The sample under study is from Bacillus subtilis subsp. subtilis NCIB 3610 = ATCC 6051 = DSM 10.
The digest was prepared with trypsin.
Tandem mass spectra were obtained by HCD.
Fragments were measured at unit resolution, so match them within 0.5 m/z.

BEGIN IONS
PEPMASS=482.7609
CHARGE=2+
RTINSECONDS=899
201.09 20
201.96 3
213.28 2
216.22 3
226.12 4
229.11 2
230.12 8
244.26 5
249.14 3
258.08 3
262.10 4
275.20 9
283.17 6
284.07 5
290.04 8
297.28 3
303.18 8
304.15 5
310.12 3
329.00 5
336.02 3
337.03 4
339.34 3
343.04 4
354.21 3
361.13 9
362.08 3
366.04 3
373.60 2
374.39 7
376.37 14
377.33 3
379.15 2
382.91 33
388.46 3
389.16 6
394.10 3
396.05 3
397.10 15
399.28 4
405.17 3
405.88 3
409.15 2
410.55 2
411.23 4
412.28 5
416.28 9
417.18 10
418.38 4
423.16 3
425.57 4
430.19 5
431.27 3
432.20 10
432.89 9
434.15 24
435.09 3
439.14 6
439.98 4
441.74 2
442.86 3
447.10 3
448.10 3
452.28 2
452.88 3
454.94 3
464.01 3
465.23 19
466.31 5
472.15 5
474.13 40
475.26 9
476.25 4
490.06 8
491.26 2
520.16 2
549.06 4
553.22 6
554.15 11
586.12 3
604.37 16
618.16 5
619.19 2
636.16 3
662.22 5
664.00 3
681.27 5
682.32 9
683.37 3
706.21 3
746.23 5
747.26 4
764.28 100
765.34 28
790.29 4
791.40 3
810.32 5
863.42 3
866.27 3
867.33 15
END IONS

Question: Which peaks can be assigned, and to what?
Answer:
mz,ion
275.20,y2
376.37,y3
475.26,y4
604.37,y5
764.28,y6
382.91,y6^2
863.42,y7
432.20,y7^2
201.09,b2
361.13,b3
490.06,b4
472.15,b4-H2O
474.13,prec-H2O^2
362.08,b3 13C
377.33,y3 13C
765.34,y6 13C

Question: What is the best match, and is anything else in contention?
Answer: TVC[Carbamidomethyl]EVTKK
Confidence in the match: 99%
Runners-up: none

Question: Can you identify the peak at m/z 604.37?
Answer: m/z 604.37, ion y5, the last 5 residues (EVTKK), charge 1+.

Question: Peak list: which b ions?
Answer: b2, b3 and b4.

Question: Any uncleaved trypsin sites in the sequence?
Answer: 1 in total, after K7.

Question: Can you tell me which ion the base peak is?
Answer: m/z 764.28, ion y6, the last 6 residues (CEVTKK), charge 1+.